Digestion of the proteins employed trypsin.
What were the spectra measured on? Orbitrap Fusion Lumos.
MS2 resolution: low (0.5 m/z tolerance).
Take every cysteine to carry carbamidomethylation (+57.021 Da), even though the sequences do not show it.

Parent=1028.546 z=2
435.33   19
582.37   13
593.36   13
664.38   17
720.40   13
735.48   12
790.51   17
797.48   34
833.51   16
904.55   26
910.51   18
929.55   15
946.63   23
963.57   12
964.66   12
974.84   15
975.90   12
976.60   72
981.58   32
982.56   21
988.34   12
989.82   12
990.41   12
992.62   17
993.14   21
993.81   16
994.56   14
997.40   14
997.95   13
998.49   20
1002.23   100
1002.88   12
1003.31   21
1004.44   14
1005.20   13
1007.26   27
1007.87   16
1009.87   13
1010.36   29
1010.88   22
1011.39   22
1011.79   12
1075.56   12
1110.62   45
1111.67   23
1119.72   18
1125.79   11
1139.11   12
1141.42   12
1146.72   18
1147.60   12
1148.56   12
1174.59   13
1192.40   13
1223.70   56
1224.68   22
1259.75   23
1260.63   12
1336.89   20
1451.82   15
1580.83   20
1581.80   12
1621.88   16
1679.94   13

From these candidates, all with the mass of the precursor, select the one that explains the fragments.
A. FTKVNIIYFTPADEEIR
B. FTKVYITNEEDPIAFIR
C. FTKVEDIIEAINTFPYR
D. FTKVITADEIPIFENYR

Choice C (FTKVEDIIEAINTFPYR). Matched ions (b and y): 4 for A, 6 for B, 20 for C and 6 for D.

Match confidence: 0.99
What each peak is: 435.33 [y3]; 582.37 [y4]; 720.40 [b6]; 797.48 [y6]; 833.51 [b7]; 904.55 [y15++]; 910.51 [y7]; 929.55 [b8-NH3]; 946.63 [b8]; 963.57 [y8-H2O]; 981.58 [y8]; 982.56 [y8 M+1]; 1075.56 [b9]; 1110.62 [y9]; 1111.67 [y9 M+1]; 1146.72 [b10]; 1147.60 [b10 M+1]; 1223.70 [y10]; 1224.68 [y10 M+1]; 1259.75 [b11]; 1260.63 [b11 M+1]; 1336.89 [y11]; 1451.82 [y12]; 1580.83 [y13]; 1581.80 [y13 M+1]; 1621.88 [b14]; 1679.94 [y14]